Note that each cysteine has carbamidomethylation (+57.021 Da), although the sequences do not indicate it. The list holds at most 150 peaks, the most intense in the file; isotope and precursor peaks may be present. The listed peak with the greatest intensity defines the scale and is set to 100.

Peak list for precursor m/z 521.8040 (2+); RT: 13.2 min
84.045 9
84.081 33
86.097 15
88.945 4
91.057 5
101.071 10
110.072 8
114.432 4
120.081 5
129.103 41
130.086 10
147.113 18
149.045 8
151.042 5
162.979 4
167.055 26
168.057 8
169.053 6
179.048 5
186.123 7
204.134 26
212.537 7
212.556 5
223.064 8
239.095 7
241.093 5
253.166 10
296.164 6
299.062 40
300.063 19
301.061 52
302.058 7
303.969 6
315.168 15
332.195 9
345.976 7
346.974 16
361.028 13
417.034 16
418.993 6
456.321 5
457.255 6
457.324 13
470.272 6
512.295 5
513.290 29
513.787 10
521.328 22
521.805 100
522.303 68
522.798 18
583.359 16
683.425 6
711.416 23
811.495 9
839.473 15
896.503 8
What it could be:
- LREALQQGK (firm, 99%)
Elemental formula: C44H79N15O14; Calculated monoisotopic mass: 1041.5931 Da; Mass error: +0.3 ppm; Intensity explained: 54%; Bond coverage: 5 of 8; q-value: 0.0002; From protein: Pre-B-cell leukemia transcription factor-interacting protein 1 (Pbxip1, Q3TVI8); Taxon: Mus musculus
Annotated peaks: p(2+) 521.805, p(2+) isotope 522.303, y1-H2O 129.103, immonium K-NH3 84.081, p-NH3(2+) 513.290, y2 204.134, b6 711.416, y1 147.113, b5 583.359, b7 839.473, y3-NH3 315.168, immonium L/I 86.097, y1-NH3 130.086, immonium Q 101.071, b2-NH3 253.166, immonium E-H2O 84.045, y3 332.195, b8 896.503, y2-H2O 186.123, b4 470.272, a6 683.425

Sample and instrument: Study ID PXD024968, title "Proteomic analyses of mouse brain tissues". The biological source of the sample is Mus musculus. The study examines brain proteome changes in a creatine transporter (Slc6a8) knockout mouse model of creatine transporter deficiency and the effect of intranasal dodecyl creatine ester treatment. Label-free proteomics was done on cortex, hippocampus, cerebellum, brain stem and muscle from wild-type, vehicle-treated knockout and treated knockout mice (8 per group). This run set holds vehicle-treated knockout and wild-type mice. The enzyme used for digestion was trypsin. Spectra were acquired by HCD fragmentation; the instrument was Q Exactive HF.